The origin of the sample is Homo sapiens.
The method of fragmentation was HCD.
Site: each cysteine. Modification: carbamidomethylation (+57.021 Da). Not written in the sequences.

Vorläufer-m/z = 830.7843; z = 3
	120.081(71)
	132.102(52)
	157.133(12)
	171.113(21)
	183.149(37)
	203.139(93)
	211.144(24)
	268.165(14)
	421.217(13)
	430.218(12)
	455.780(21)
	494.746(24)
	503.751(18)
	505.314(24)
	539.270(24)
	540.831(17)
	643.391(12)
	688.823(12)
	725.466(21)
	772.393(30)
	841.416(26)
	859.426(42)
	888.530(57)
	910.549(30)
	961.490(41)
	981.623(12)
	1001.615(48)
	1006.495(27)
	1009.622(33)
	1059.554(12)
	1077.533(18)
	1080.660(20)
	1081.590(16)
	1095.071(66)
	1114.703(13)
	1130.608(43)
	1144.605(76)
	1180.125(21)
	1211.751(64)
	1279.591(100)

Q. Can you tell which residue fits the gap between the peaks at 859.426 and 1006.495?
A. The spacing comes out at 147.069. That corresponds to phenylalanine (F), residue mass 147.068.

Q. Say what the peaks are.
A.
mz,ion
132.102,y(1) +L
203.139,y(2) +A
725.466,y(7)
888.530,y(8) +Y
1001.615,y(9) +L
1114.703,y(10) +I
1211.751,y(11) +P
772.393,b(7)
859.426,b(8) +S
430.218,b(8)++
1006.495,b(9) +F
503.751,b(9)++
1077.533,b(10) +A
539.270,b(10)++
1279.591,b(12) +SD
688.823,b(13)++ +P
961.490,b(17)++
1059.554,b(19)++ +PV
1095.071,b(20)++ +A
1144.605,b(21)++ +V
1180.125,b(22)++ +A
1130.608,y(21)-NH3++
841.416,b(8)-H2O
494.746,b(9)-H2O++
171.113,internal VA
183.149,internal PI-CO
211.144,internal PI
268.165,internal PVA
643.391,internal PILYR
120.081,immonium F

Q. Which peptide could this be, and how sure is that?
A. NVRTATESFASDPILYRPVAVAL
Conf.: confident, 99%